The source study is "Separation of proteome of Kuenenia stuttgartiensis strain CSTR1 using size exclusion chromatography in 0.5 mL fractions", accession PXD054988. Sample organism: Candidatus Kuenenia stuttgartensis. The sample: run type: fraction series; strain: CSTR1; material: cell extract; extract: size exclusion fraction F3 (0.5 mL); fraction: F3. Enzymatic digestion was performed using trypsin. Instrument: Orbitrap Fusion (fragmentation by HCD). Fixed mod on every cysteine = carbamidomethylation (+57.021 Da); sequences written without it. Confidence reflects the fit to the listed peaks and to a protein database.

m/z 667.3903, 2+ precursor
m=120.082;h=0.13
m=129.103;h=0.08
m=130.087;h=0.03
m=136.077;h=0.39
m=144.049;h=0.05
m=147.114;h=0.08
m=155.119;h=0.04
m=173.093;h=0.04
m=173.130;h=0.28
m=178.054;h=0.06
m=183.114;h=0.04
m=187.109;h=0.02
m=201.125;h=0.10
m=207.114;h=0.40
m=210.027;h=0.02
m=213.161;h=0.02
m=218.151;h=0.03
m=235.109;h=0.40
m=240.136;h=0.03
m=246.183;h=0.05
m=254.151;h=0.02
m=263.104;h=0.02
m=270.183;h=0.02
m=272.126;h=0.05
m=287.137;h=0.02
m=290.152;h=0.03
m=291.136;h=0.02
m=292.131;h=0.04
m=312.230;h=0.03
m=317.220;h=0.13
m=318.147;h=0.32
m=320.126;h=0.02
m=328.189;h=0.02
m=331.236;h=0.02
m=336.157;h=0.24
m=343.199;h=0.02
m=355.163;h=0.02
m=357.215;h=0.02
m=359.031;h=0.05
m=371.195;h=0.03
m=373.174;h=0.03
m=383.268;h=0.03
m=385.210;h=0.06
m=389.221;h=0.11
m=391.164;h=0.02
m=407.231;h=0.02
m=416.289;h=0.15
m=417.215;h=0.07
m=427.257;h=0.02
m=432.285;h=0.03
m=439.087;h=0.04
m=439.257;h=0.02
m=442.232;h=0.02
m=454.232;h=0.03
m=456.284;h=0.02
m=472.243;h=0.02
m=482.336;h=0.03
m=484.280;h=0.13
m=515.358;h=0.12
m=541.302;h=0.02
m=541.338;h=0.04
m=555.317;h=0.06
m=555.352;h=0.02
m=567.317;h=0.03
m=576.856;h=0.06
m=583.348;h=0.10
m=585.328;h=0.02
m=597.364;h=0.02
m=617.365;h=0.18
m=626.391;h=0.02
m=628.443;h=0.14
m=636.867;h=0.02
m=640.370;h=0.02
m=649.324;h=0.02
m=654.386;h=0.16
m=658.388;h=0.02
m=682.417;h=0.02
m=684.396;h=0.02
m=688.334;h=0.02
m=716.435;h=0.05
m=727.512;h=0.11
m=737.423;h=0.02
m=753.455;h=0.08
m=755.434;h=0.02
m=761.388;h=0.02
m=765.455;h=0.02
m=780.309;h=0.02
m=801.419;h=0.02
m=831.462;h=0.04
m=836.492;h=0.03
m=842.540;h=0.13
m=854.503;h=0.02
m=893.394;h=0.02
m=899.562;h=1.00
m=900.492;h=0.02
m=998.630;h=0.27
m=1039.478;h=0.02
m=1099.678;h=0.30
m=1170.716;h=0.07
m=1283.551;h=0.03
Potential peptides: {"YATVGDVIVVAVK": "secure"}
Theoretical neutral mass: 1332.7653 Da
Mass error: +0.6 ppm
Cleavages seen: 12 of 12
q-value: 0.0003
Taxon: Kuenenia stuttgartiensis
Neutral mass: 1332.766 Da
Order not fixed by the main ion series: none
Fragment matches:
y1-H2O 129.103
y1-NH3 130.087
imm(Y) 136.077
y1 147.114
int AT 173.093
int TV-CO 173.130
int TV-H2O 183.114
int TV 201.125
a2 207.114
int VI 213.161
b2 235.109
y2 246.183
int VVA 270.183
int VGD 272.126
int VIV 312.230
y3 317.220
b3-H2O 318.147
int DVI 328.189
b3 336.157
int VGDV 371.195
int TVGD 373.174
int IVVA 383.268
int GDVI 385.210
y4 416.289
b4-H2O 417.215
int DVIV 427.257
y5 515.358
y11-H2O++ 541.338
y12-H2O++ 576.856
y6 628.443
parent-H2O++ 658.388
b7-H2O 688.334
y7 727.512
b8-H2O 801.419
y8 842.540
y9 899.562
b9-H2O 900.492
y10 998.630
y11 1099.678
y12 1170.716
Apparently also in the isolation window: AGFDLKEYDEDVGQTLAK, 3+, precursor 666.99. Ions: y2 218.151, y3 331.236, b4 391.164, y4 432.285, y6 617.365, y7 716.435, b7 761.388, y8 831.462, b9 1039.478, b11 1283.551